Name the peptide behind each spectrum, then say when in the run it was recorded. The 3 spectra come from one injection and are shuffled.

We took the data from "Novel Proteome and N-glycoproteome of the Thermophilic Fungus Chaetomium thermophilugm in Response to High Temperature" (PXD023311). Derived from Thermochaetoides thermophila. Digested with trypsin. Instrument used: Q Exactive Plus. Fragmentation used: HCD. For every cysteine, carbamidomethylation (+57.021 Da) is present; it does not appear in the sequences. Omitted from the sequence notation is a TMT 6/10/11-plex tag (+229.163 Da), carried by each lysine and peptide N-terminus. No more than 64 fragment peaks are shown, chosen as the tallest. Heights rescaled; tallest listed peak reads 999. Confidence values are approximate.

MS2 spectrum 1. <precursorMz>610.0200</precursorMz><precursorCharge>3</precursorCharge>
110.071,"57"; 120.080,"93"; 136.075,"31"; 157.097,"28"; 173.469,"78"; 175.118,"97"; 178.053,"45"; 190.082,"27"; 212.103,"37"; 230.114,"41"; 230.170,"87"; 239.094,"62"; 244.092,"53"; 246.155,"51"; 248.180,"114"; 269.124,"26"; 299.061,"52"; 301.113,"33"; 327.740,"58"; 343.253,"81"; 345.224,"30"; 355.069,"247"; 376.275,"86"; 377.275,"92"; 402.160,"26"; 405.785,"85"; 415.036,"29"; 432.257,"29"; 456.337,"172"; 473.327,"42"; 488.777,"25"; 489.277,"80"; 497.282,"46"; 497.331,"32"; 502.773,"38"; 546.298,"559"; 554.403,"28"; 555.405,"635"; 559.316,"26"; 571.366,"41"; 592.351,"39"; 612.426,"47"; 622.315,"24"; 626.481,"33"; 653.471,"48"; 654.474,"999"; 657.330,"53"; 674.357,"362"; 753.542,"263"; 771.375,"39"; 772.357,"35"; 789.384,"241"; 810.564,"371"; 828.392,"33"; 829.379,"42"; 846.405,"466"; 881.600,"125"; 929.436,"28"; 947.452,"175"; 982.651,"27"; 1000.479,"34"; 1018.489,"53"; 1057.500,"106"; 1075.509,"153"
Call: LIVVVGATGN(deam)QGGSVAR (confident, 98%)
Fragment annotation:
ion	m/z
int(VG)	157.097
y1	175.118
int(GAT-H2O)	212.103
int(GAT)	230.114
whole tag	230.170
int(N(deam)Q)	244.092
y2	246.155
int(GN(deam)Q)	301.113
b1	343.253
y3	345.224
int(TGN(deam)Q)	402.160
y4	432.257
b2	456.337
y5	489.277
y6	546.298
b3	555.405
a4	626.481
b4	654.474
y7-NH3	657.330
y7	674.357
b5	753.542
y8-H2O	771.375
y8-NH3	772.357
y8	789.384
b6	810.564
y9-H2O	828.392
y9-NH3	829.379
y9	846.405
b7	881.600
y10-H2O	929.436
y10	947.452
b8	982.651
y11-H2O	1000.479
y11	1018.489
y12-H2O	1057.500
y12	1075.509
Retention time: 24.6 min

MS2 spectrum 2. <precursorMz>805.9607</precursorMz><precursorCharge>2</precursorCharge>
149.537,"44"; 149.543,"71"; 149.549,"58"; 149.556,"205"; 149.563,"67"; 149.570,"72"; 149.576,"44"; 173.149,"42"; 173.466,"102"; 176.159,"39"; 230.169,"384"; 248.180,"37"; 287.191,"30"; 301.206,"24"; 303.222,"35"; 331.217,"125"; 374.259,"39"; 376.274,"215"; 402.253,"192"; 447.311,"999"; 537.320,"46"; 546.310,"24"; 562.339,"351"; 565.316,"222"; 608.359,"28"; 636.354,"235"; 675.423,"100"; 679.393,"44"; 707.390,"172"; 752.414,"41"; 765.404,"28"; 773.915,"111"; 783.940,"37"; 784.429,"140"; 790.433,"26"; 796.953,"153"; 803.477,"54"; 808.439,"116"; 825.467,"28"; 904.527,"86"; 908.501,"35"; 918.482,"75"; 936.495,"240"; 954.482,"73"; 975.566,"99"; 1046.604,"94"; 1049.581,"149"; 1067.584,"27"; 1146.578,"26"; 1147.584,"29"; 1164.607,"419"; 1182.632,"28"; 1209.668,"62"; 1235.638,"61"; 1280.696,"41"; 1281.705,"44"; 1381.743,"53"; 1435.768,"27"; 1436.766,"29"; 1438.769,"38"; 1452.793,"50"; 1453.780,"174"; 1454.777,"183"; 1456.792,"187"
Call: TAYAATQIN(deam)AK (confident, 99%)
Fragment annotation:
ion	m/z
whole tag	230.169
a1	303.222
b1	331.217
a2	374.259
y1	376.274
b2	402.253
y2	447.311
a3	537.320
y3	562.339
b3	565.316
a4	608.359
b4	636.354
y4	675.423
a5	679.393
b5	707.390
b6-H2O	790.433
precursor-H2O++	796.953
y5	803.477
b6	808.439
y6	904.527
a7	908.501
b7-H2O	918.482
b7	936.495
y7	975.566
y8	1046.604
b8	1049.581
b9-NH3	1147.584
b9	1164.607
y9	1209.668
b10	1235.638
y10	1280.696
y10 isotope	1281.705
Retention time: 15.8 min

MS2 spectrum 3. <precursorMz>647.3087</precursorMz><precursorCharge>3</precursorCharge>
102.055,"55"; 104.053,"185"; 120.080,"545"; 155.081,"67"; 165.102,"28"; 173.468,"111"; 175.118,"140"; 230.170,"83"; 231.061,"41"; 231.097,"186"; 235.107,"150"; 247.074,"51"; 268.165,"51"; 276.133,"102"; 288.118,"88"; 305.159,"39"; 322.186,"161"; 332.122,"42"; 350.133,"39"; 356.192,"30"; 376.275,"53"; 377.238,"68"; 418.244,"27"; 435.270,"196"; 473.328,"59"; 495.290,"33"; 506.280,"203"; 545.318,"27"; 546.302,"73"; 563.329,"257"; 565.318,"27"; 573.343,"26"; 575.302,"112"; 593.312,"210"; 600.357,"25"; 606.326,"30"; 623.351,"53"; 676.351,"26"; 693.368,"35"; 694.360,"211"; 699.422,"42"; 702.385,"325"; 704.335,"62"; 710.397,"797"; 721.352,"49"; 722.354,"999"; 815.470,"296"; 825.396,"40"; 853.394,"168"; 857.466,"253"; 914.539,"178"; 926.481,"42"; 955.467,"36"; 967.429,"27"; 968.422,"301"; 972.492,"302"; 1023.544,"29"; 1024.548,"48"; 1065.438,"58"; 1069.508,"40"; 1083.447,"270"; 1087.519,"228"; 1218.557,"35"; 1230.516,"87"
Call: FESEMDN(deam)FFQLFR (confident, 99%)
Fragment annotation:
ion	m/z
imm(E)	102.055
imm(M)	104.053
imm(F)	120.080
y1	175.118
whole tag	230.170
int(DN(deam))	231.061
int(MD)	247.074
int(FQ)	276.133
y2-NH3	305.159
y2	322.186
b1	377.238
y3-NH3	418.244
y3	435.270
b2	506.280
y4-H2O	545.318
y4-NH3	546.302
y4	563.329
a3	565.318
b3-H2O	575.302
b3	593.312
y5-NH3	693.368
a4	694.360
y5	710.397
b4	722.354
a5	825.396
b5	853.394
y6	857.466
y7-NH3	955.467
b6	968.422
y7	972.492
b7-H2O	1065.438
y8-H2O	1069.508
b7	1083.447
y8	1087.519
y9	1218.557
b8	1230.516
Retention time: 36.4 min